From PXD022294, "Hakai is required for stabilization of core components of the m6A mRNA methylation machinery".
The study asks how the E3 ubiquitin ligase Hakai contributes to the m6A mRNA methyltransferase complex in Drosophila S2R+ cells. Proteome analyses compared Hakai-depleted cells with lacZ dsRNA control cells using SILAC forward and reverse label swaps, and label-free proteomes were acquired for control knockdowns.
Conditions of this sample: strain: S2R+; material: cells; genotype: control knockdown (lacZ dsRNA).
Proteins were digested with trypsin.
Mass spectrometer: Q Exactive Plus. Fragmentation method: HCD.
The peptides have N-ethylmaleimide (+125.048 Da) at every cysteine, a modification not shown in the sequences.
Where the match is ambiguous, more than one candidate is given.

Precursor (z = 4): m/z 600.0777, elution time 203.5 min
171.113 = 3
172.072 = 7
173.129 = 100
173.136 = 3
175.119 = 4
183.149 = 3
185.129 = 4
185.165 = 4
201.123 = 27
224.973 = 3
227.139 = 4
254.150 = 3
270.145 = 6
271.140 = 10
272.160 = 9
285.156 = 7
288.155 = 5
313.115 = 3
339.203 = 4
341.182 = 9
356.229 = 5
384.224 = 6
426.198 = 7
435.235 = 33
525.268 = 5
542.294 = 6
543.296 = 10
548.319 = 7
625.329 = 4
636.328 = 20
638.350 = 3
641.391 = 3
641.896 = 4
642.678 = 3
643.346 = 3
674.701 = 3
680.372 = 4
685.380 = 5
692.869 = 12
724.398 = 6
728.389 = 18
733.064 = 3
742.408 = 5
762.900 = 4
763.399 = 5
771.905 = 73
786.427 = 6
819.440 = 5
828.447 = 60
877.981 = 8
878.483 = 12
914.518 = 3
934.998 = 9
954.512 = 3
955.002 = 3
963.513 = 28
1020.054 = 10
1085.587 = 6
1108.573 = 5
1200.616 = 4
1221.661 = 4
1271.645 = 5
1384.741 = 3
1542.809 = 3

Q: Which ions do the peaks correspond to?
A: y1 = 175.119; y3 = 435.235; y4 = 548.319; y5 = 685.380; y6 = 786.427; y7 = 914.518; y9 = 1085.587; y9^2 = 543.296; y10 = 1200.616; y11 = 1271.645; y11^2 = 636.328; y12 = 1384.741; y12^2 = 692.869; y13^2 = 728.389; y14 = 1542.809; y14^2 = 771.905; y15^2 = 828.447; y16^2 = 877.981; y17^2 = 934.998; y18^2 = 963.513; y18^3 = 642.678; y19^2 = 1020.054; y19^3 = 680.372; y21^3 = 733.064; b2 = 201.123; b3 = 288.155; b7 = 643.346; b8 = 742.408; y14-H2O^2 = 762.900; y14-NH3^2 = 763.399; y15-H2O^2 = 819.440; y18-H2O^2 = 954.512; y18-NH3^2 = 955.002; b3-H2O = 270.145; b4-H2O = 341.182; b7-H2O = 625.329; b8-H2O = 724.398; a2 = 173.129; internal-LG = 171.113; internal-GN = 172.072; internal-AL = 185.129; internal-LSA-H2O = 254.150; internal-GNV = 271.140; internal-LSA = 272.160; internal-LGN = 285.156; internal-LGNV = 384.224; y16^2 iso1 = 878.483

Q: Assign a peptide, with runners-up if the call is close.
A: SLSALGNVISALADGNKTHIPYR (0.99)